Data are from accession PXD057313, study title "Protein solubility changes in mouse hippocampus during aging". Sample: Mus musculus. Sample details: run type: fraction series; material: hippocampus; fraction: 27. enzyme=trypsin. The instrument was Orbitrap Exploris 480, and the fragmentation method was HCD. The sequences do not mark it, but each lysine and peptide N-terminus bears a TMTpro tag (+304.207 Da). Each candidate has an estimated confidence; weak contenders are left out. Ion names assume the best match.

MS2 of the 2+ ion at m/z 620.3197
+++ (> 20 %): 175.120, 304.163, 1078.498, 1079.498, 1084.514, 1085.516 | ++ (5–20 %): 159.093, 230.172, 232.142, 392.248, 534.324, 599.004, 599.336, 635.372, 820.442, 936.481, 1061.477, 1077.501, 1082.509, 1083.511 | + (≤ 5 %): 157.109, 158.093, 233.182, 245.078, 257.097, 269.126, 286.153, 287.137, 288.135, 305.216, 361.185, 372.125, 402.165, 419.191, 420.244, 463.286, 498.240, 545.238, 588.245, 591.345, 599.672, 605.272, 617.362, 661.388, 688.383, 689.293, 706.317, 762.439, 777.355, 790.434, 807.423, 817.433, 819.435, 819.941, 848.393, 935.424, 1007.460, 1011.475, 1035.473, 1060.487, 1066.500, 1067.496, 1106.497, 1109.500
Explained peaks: y1-H2O = 157.109, y1-NH3 = 158.093, imm. W = 159.093, y1 = 175.120, internal-DE = 245.078, y2-H2O = 286.153, y2-NH3 = 287.137, internal-TW = 288.135, y2 = 304.163, intact tag = 305.216, b1 = 392.248, y3-NH3 = 402.165, y3 = 419.191, b2 = 463.286, b3 = 534.324, y4-NH3 = 588.245, y4 = 605.272, b4-H2O = 617.362, b4 = 635.372, y5-NH3 = 689.293, y5 = 706.317, y6 = 777.355, y7 = 848.393, b6 = 936.481
Match: SAATWDER - high, 99%
Modifications: only the fixed ones; Chemical formula: C47[13C]7H83N13[15N]2O18; Mass error: +2.6 ppm; Cleavages seen: 7 of 7; Protein's organism: Mus musculus; Observed mass: 1238.625 Da; Residues whose order the peaks leave open: none